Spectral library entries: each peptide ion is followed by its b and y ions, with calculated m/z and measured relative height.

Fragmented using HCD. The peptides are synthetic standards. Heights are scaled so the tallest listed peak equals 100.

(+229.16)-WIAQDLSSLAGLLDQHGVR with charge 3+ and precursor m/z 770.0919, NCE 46
175.119 17 y1
274.187 3 y2
331.209 11 y3
356.180 1 y6^2
412.722 1 y7^2
416.250 45 b1
468.268 11 y4
469.264 3 y8^2
529.334 63 b2
596.326 36 y5
600.371 51 b3
711.353 14 y6
728.429 20 b4
824.437 11 y7
843.456 100 b5
937.521 4 y8
956.540 8 b6
994.543 18 y9
1043.572 5 b7
1065.580 17 y10
1067.578 1 b18^2
1130.604 3 b8
1178.664 2 y11
1265.696 2 y12
1352.728 2 y13

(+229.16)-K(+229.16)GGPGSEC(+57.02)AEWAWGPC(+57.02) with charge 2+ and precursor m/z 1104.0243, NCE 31
179.048 8 y1
276.101 59 y2
333.123 39 y3
519.202 19 y4
587.428 7 b1
590.239 3 y5
616.329 3 b8^2
644.450 2 b2
651.847 5 b9^2
701.471 4 b3
716.369 42 b10^2
776.318 2 y6
809.408 41 b11^2
844.927 100 b12^2
855.545 1 b5
937.967 26 b13^2
942.577 2 b6
966.477 31 b14^2
1015.004 2 b15^2
1071.620 4 b7
1231.651 3 b8
1302.688 3 b9
1431.730 7 b10
1617.810 2 b11
1688.847 3 b12

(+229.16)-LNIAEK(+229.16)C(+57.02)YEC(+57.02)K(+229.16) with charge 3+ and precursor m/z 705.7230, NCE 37
343.254 48 b1
376.276 100 y1
457.297 62 b2
536.306 49 y2
564.363 13 b6^2
570.381 36 b3
641.418 20 b4
644.378 18 b7^2
665.349 28 y3
737.875 18 y7^2
770.461 25 b5
773.394 37 y8^2
790.431 18 b9^2
828.412 21 y4
829.936 21 y9^2
870.447 8 b10^2
886.957 51 y10^2
988.443 31 y5

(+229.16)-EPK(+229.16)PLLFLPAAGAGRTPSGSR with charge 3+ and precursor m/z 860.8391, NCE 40
175.119 31 y1
262.151 2 y2
319.172 4 y3
359.213 84 b1
380.707 2 y7^2
406.204 1 y4
407.265 18 b3^2
409.217 2 y8^2
455.792 6 b4^2
473.247 2 y10^2
503.257 23 y5
508.765 3 y11^2
512.334 62 b5^2
544.284 2 y12^2
568.876 100 b6^2
592.810 27 y13^2
604.305 15 y6
642.410 88 b7^2
649.352 11 y14^2
698.952 33 b8^2
722.886 5 y15^2
760.406 3 y7
782.997 4 b10^2
813.523 18 b3
817.427 2 y8
835.970 2 y17^2
847.026 1 b12^2
884.497 34 y18^2
888.465 1 y9
945.486 4 y10
989.106 2 b15^2
1016.523 3 y11
1023.660 8 b5
1063.126 2 y19^2
1087.560 3 y12
1111.652 37 y20^2
1136.744 12 b6
1184.613 26 y13
1203.699 13 b20^2
1283.813 11 b7
1297.697 5 y14
1396.897 5 b8
1444.766 4 y15
1767.986 4 y18

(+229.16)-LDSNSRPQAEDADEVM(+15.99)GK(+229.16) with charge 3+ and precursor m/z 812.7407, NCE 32
433.297 20 y2
451.748 20 b6^2
458.281 30 b2
664.344 10 b10^2
721.857 100 b11^2
808.444 20 y5
814.889 80 b13^2
879.411 20 b14^2
928.945 10 b15^2
989.971 10 y16^2
994.508 10 y7
1109.535 20 y8

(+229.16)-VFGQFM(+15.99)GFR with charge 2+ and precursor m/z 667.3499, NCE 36
175.119 61 y1
322.187 8 y2
329.239 100 b1
379.209 22 y3
476.307 31 b2
526.244 2 y4
533.328 22 b3
661.387 88 b4
673.313 1 y5
808.456 53 b5
858.393 6 y7
955.491 7 b6
1005.461 16 y8
1012.512 8 b7
1159.581 4 b8

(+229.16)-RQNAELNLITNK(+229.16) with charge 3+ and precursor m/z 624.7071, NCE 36
296.187 2 y3^2
314.690 2 b3^2
350.209 2 b4^2
376.276 14 y1
386.271 2 b1
414.730 26 b5^2
471.272 14 b6^2
490.319 23 y2
528.293 100 b7^2
584.835 43 b8^2
591.366 79 y3
628.373 1 b3
641.377 11 b9^2
691.901 3 b10^2
699.410 1 b4
704.450 30 y4
748.923 1 b11^2
817.534 7 y5
828.453 9 b5
931.577 5 y6
941.537 5 b6
1044.661 2 y7
1055.579 20 b7
1168.664 8 b8
1281.748 2 b9

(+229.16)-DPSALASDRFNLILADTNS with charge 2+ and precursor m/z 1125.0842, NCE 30
345.197 100 b1
600.319 5 b4
713.403 10 b5
758.901 10 b12^2
784.440 5 b6
815.444 19 b13^2
871.986 24 b14^2
907.504 19 b15^2
965.018 76 b16^2
986.499 14 b8
1015.541 10 b17^2
1072.563 19 b18^2
1263.669 10 y11
1904.971 14 y18

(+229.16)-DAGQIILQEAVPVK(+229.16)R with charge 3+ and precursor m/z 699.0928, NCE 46
175.119 42 y1
345.197 33 b1
364.753 12 y4^2
414.287 1 y5^2
416.234 15 b2
449.805 4 y6^2
473.256 27 b3
532.377 3 y2
578.356 2 y8^2
601.314 100 b4
631.445 1 y3
634.898 1 y9^2
714.398 50 b5
728.498 18 y4
827.482 17 b6
898.604 6 y6
940.567 5 b7
1027.646 4 y7
1068.625 1 b8
1155.705 3 y8
1268.789 3 y9

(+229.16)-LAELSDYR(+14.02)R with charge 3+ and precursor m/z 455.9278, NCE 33
175.119 13 y1
254.653 100 y3^2
312.167 2 y4^2
343.254 6 b1
355.683 2 y5^2
412.225 15 y6^2
414.291 11 b2
508.299 2 y3
512.265 3 y8^2
543.334 28 b3
596.332 4 b8^2
656.418 5 b4
743.450 2 b5
858.477 24 b6

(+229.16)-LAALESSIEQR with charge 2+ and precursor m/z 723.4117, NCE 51
175.119 71 y1
303.178 52 y2
343.254 72 b1
414.291 86 b2
432.220 6 y3
485.328 100 b3
545.304 2 y4
598.413 37 b4
632.336 3 y5
719.368 9 y6
727.455 28 b5
814.487 10 b6
901.519 3 b7

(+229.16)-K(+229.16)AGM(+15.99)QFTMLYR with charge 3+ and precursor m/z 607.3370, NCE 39
175.119 100 y1
294.218 18 b1^2
329.736 11 b2^2
338.182 13 y2
358.247 28 b3^2
431.765 6 b4^2
451.266 12 y3
495.794 15 b5^2
569.328 14 b6^2
582.307 27 y4
619.852 32 b7^2
683.354 21 y5
685.372 13 b8^2
715.487 5 b3
830.423 22 y6
958.482 15 y7

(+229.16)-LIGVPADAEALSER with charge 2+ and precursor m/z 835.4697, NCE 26
175.119 21 y1
304.162 1 y2
343.254 60 b1
391.194 3 y3
456.338 47 b2
504.278 2 y4
513.360 29 b3
529.759 3 y10^2
575.315 21 y5
612.428 100 b4
704.357 1 y6
775.394 53 y7
780.518 3 b6
890.421 2 y8
895.545 32 b7
961.458 2 y9
966.582 2 b8
1058.511 56 y10
1095.625 7 b9
1157.580 4 y11
1166.662 3 b10
1214.601 23 y12
1279.746 3 b11
1327.685 20 y13
1495.821 5 b13